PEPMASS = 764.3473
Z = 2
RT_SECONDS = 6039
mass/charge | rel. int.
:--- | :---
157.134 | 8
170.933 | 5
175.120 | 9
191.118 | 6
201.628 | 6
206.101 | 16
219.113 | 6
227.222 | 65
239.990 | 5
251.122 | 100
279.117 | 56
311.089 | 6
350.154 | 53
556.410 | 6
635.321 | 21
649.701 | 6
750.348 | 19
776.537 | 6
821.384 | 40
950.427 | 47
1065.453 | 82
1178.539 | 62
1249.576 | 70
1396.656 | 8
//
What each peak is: [(175.120, "y1+ +R"), (635.321, "y5+"), (750.348, "y6+ +D"), (821.384, "y7+ +A"), (950.427, "y8+ +E"), (1065.453, "y9+ +D"), (1178.539, "y10+ +L"), (1249.576, "y11+ +A"), (1396.656, "y12+ +F"), (279.117, "b2+ +MF"), (350.154, "b3+ +A"), (251.122, "a2+"), (191.118, "int(FA-CO)"), (219.113, "int(FA)")]
Candidates:
  MFALDEADEMLSR [99%]
Chemical formula: C64H102N16O23S2
Calculated mass: 1526.6745 Da
Mass error: +3.6 ppm
Intensity explained: 82%
Protein's organism: Danio rerio
Measured neutral mass: 1526.680 Da

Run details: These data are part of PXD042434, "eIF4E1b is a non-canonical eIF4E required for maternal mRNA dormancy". The sample comes from Danio rerio. Digestion was done with trypsin. Precursor fragmentation: HCD.